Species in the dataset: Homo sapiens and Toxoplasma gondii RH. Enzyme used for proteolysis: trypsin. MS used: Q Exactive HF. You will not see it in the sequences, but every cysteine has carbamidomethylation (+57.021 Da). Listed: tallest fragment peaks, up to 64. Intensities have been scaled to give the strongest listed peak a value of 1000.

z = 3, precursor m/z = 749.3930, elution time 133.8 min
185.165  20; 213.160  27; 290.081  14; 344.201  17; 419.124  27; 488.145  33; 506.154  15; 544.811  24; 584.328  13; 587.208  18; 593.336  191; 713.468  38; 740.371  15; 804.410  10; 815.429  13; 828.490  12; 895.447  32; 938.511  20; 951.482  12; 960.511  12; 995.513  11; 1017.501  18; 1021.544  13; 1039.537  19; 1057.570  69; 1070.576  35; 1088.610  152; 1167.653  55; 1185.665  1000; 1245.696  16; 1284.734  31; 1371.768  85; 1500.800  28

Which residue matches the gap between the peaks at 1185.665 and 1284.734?
They sit 99.069 apart, and that matches valine (V) (residue mass 99.068).

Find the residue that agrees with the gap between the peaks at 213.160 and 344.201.
That is a gap of 131.041, so it matches methionine (M) (residue mass 131.040).

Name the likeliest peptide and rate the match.
IVMICEESVPPYDRPVLTK
Reliability: 0.99

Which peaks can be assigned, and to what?
185.165 a2+, 213.160 b2+, 290.081 internal CE, 344.201 b3+, 419.124 internal CEE, 506.154 internal CEES, 544.811 y9++, 584.328 y10-H2O++, 593.336 y10++, 713.468 y6+, 815.429 y14++, 828.490 y7+, 895.447 y15++, 1017.501 y17++, 1088.610 y9+, 1167.653 y10-H2O+, 1185.665 y10+, 1284.734 y11+, 1371.768 y12+, 1500.800 y13+

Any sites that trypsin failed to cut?
None present.